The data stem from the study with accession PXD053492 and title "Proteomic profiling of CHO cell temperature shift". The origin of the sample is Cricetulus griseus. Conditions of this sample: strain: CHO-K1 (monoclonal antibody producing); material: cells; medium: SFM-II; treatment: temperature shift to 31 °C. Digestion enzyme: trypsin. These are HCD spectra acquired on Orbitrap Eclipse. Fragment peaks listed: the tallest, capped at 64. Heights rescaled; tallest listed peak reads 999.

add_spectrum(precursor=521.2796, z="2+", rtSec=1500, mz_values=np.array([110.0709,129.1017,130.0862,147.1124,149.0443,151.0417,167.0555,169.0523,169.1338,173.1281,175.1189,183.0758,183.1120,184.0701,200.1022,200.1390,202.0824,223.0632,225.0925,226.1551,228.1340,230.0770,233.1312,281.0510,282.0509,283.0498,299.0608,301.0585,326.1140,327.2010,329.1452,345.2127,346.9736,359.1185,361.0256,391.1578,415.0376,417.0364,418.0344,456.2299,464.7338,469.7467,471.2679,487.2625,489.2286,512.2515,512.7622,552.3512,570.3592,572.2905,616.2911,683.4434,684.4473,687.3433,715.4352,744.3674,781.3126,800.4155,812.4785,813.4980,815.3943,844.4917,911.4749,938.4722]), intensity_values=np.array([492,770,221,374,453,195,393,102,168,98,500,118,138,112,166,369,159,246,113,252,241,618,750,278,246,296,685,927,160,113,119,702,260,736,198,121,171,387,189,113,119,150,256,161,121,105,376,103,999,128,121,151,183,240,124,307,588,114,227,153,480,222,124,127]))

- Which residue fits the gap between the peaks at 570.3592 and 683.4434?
  Gap: 113.0842 | Match: leucine or isoleucine (L/I) | Residue mass: 113.0841

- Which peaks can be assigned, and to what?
  y1 +K 147.1124
y3 +PT 345.2127
y5 +PK 570.3592
y6 +I 683.4434
y7 +E 812.4785
b2 +ND 230.0770
b3 +E 359.1185
y1-H2O 129.1017
y1-NH3 130.0862
y3-H2O 327.2010
y5-H2O 552.3512
a2 202.0824
precursor-NH3 2+ 512.7622

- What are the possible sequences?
  #1 NDEIPKPTK - 0.99